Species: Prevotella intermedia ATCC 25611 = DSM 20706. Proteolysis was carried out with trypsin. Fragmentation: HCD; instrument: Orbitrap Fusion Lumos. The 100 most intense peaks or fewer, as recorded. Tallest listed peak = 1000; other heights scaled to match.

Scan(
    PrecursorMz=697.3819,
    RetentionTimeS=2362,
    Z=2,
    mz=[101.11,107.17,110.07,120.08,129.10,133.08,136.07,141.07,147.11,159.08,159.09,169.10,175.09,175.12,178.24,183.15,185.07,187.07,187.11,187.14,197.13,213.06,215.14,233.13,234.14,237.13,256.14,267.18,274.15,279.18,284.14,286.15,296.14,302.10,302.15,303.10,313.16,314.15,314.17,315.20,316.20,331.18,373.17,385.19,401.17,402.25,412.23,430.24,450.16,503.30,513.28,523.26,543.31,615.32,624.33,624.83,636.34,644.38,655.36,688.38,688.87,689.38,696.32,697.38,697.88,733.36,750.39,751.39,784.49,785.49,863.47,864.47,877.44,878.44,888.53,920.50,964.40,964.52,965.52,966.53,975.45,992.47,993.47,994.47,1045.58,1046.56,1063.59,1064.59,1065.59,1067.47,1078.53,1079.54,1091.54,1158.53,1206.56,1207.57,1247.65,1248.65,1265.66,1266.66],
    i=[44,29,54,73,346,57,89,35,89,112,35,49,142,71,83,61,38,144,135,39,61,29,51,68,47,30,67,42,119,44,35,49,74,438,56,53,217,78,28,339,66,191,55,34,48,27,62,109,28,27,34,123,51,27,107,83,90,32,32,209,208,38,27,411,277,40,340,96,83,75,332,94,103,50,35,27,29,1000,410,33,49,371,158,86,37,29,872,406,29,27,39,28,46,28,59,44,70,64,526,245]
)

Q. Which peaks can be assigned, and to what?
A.
175.12: y1 +R
523.26: y4 +SNF
636.34: y5 +I
750.39: y6 +N
863.47: y7 +I
964.52: y8 +T
1063.59: y9 +V
1265.66: y10 +W(ox)
331.18: b2 +KW(ox)
430.24: b3 +V
644.38: b5 +TI
733.36: y6-NH3
1045.58: y9-H2O
1046.56: y9-NH3
1247.65: y10-H2O
624.33: y10-H2O²⁺
313.16: b2-H2O
314.15: b2-NH3
412.23: b3-H2O
513.28: b4-H2O
101.11: a1
402.25: a3
688.38: parent-H2O²⁺
697.38: parent²⁺
187.14: internal TI-CO
197.13: internal TI-H2O
215.14: internal TI
274.15: internal W(ox)V-CO
302.15: internal W(ox)V
120.08: Imm-F
159.09: Imm-W
314.17: b2-H2O+i
624.83: y10-H2O²⁺+i
688.87: parent-H2O²⁺+i
689.38: parent-H2O²⁺+2i
697.88: parent²⁺+i
751.39: y6+i
864.47: y7+i
965.52: y8+i
966.53: y8+2i
1064.59: y9+i
1065.59: y9+2i
1248.65: y10-H2O+i
1266.66: y10+i

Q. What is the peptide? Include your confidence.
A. KW(ox)VTINISNFR (0.90)

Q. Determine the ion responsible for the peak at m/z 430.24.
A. What appears at m/z 430.24 is b3, namely the first 3 residues (KWV), charge 1+.